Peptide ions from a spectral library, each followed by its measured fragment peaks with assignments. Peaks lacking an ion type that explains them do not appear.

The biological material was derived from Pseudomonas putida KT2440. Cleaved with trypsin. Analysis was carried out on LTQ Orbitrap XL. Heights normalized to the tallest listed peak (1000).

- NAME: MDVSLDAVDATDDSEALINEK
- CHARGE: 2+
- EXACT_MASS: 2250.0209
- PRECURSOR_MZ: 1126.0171
mz  Intensity  ion
247.075  244  b2+
346.143  157  b3+
390.198  413  y3+
415.166  37  b4-H2O+
433.179  72  b4+
503.279  234  y4+
616.362  181  y5+
661.288  32  b6+
687.401  145  y6+
714.312  76  b7-H2O+
732.320  188  b7+
903.484  67  y8+
1018.495  68  y9+
1133.531  182  y10+
1234.580  372  y11+
1305.606  345  y12+
1420.640  1000  y13+
1519.706  366  y14+
1590.752  233  y15+
1705.775  320  y16+
How sure: 99%